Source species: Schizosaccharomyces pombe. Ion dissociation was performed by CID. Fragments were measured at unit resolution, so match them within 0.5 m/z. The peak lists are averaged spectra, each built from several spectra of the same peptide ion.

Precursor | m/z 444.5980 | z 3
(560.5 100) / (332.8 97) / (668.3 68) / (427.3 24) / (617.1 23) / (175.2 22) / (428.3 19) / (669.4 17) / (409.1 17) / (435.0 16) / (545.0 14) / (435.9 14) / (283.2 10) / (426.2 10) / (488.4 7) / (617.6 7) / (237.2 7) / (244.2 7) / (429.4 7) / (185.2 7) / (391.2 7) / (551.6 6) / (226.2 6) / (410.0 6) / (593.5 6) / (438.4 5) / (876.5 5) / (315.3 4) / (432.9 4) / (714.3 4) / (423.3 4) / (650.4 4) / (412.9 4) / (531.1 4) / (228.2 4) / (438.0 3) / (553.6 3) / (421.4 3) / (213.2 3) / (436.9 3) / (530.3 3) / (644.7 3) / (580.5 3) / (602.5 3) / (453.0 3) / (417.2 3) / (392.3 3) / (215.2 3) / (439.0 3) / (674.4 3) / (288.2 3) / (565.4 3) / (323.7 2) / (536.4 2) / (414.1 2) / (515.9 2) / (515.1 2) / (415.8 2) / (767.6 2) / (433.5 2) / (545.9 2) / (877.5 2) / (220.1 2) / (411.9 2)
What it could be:
1. VLSRPDVHALPK, probability 99%
PTMs: none; Elemental formula: C60H102N18O16; Protein match: Prohibitin-2 (phb2, O94550); Order not fixed by the main ion series: S3-R4, P5-D6, H8-L10, P11-K12
Marked peaks:
a2: 185.2
b2: 213.2
y2: 244.2
y5^2+ or b3-17: 283.2
y6^2+: 332.8
b10^2+: 545.0
y10^2+: 560.5
y5: 565.4
y11^2+: 617.1
b6: 668.3
b6 isotope: 669.4
b7: 767.6
y8: 876.5
y8 isotope: 877.5